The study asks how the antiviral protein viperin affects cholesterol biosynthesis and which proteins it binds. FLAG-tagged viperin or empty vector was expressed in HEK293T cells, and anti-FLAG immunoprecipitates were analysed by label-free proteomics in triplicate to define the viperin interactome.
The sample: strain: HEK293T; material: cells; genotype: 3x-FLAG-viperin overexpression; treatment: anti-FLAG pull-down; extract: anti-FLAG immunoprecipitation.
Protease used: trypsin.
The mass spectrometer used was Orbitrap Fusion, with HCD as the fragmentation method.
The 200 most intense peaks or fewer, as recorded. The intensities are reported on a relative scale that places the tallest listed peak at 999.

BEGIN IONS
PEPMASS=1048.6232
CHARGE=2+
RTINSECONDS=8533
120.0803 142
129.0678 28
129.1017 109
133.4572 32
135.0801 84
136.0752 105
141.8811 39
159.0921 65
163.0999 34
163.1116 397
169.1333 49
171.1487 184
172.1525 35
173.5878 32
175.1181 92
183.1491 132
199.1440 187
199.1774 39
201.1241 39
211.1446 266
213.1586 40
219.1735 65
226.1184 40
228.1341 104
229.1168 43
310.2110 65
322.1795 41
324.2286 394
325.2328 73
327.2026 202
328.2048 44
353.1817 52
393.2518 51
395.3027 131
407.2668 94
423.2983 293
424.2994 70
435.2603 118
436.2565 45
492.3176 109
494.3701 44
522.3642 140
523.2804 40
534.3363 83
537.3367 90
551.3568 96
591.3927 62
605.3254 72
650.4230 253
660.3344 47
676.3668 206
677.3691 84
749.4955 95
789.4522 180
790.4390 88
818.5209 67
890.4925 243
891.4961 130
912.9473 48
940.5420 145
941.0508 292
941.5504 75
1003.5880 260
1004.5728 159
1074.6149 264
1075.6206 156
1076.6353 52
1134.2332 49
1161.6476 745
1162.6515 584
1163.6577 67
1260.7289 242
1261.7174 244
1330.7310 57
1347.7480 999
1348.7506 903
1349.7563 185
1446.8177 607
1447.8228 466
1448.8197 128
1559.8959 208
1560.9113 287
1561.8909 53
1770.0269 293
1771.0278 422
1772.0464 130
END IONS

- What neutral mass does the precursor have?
  Result 2095.232 Da; calc: (m/z − 1.00728) × 2.

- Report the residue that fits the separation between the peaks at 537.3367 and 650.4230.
  Difference 113.0863, in line with leucine or isoleucine (L/I) (residue mass 113.0841).

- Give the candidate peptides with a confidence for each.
  VVQPLLVSVSALTLATETVR
P(correct): 99%
Not ruled out: nothing close

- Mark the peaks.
  a2 (171.1487), a2 iso1 (172.1525), y1 (175.1181), PL-CO internal (183.1491), b2 (199.1440), TV internal (201.1241), PL internal (211.1446), LV internal (213.1586), QP internal (226.1184), VQ internal (228.1341), PLL internal (324.2286), PLL internal iso1 (325.2328), b3 (327.2026), b3 iso1 (328.2048), PLLV internal (423.2983), PLLV internal iso1 (424.2994), b5 (537.3367), y5 (605.3254), b6 (650.4230), y6 (676.3668), y6 iso1 (677.3691), b7 (749.4955), y7 (789.4522), b8-H2O (818.5209), y8 (890.4925), y8 iso1 (891.4961), y18-H2O++ (940.5420), y18-NH3++ (941.0508), y18-NH3++ iso1 (941.5504), y9 (1003.5880), y10 (1074.6149), y10 iso1 (1075.6206), y11 (1161.6476), y11 iso1 (1162.6515), y11 iso2 (1163.6577), y12 (1260.7289), y13-NH3 (1330.7310), y13 (1347.7480), y13 iso1 (1348.7506), y13 iso2 (1349.7563), y14 (1446.8177), y14 iso1 (1447.8228), y14 iso2 (1448.8197), y15 (1559.8959), y15 iso1 (1560.9113), y17 (1770.0269), y17 iso1 (1771.0278)

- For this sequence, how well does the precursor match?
  The expected m/z is 1048.6199, making the error +3.1 ppm.

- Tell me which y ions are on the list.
  y1, y5, y6, y7, y8, y9, y10, y11, y12, y13, y14, y15 and y17.

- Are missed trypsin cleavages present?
  None.